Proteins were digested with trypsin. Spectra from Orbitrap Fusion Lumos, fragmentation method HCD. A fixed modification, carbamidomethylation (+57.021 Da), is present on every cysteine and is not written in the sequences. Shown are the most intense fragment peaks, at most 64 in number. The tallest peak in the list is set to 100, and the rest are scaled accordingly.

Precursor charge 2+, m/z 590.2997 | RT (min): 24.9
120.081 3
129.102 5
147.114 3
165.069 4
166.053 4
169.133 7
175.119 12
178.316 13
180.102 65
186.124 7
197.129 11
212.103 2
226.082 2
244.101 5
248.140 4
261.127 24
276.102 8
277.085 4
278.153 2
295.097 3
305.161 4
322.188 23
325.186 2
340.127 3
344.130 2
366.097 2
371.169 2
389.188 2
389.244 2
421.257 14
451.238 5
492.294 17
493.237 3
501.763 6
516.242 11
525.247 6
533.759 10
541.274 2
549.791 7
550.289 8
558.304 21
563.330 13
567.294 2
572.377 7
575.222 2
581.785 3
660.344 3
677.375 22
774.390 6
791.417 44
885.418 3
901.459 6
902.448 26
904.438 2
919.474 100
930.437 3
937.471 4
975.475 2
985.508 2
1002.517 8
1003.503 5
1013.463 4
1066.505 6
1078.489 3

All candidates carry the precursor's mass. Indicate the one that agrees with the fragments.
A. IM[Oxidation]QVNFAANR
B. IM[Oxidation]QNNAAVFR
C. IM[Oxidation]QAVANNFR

The peptide is IM[Oxidation]QNNAAVFR (B). Matched b and y ions: 7 for A, 12 for B and 8 for C.

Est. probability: 99%
Marked peaks: y1 at 175.119, y2 at 322.188, y3 at 421.257, y4 at 492.294, y5 at 563.330, y6 at 677.375, y7 at 791.417, y8 at 919.474, y9 at 1066.505, y9++ at 533.759, b2 at 261.127, b3 at 389.188, y2-NH3 at 305.161, y6-NH3 at 660.344, y7-NH3 at 774.390, y8-NH3 at 902.448, y9-CH4SO at 1002.517, y9-CH4SO++ at 501.763, y9-NH3++ at 525.247, b2-CH4SO at 197.129, b3-CH4SO at 325.186, precursor-CH4SO++ at 558.304, precursor-NH3++ at 581.785, int M[Oxidation]Q at 276.102, int NNAA at 371.169, Imm-F at 120.081